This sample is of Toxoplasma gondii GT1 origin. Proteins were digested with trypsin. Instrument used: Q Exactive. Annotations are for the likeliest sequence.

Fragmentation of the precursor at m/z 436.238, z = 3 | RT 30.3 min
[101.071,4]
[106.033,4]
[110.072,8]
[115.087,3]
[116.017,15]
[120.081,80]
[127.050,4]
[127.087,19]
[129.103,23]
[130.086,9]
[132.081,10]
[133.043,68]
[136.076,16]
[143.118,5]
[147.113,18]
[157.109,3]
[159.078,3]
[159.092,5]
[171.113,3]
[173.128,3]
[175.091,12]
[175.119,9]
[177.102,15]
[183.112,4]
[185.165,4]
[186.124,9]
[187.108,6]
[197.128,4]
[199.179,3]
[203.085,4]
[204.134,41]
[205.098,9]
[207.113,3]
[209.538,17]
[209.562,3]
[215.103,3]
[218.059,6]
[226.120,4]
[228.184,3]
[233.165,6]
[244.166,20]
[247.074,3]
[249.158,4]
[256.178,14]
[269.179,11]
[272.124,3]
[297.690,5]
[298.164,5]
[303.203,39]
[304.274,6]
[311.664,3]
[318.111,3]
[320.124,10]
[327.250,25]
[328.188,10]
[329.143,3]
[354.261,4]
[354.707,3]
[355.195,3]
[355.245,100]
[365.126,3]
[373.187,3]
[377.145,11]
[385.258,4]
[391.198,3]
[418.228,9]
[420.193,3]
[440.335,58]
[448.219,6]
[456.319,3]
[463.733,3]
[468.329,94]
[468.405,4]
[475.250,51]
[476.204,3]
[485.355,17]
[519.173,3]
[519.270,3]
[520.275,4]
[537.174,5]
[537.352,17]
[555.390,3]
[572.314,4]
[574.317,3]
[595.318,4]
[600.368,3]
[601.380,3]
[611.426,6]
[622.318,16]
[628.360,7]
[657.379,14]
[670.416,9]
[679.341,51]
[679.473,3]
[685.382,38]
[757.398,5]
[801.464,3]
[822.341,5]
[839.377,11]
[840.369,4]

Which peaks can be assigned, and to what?
y1 at 147.113, y2 at 204.134, y3 at 303.203, y4 at 418.228, y5 at 475.250, y6 at 622.318, y6²⁺ at 311.664, y7 at 679.341, y8 at 839.377, y8²⁺ at 420.193, b2 at 256.178, b3 at 355.245, b4 at 468.329, b5 at 628.360, b6 at 685.382, y1-H2O at 129.103, y1-NH3 at 130.086, y2-H2O at 186.124, y2-NH3 at 187.108, y8-NH3 at 822.341, b2-NH3²⁺ at 120.081, a2 at 228.184, a3 at 327.250, a4 at 440.335, a5 at 600.368, internal GF-CO at 177.102, internal GF at 205.098, internal DV at 215.103, internal C(+57.02)G at 218.059, internal GDV at 272.124, internal FGD at 320.124, internal GDVG at 329.143, internal C(+57.02)GF at 365.126, internal GFGD at 377.145, Imm-C(cam) at 133.043

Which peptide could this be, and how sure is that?
RVVIC(+57.02)GFGDVGK
Reliability: very high
Apparently also in the isolation window: AMDVLVPK, 2+, precursor 436.75. Ions: b2 at 203.085, y2 at 244.166, b3 at 318.111, y4 at 456.319, y5 at 555.390, y6 at 670.416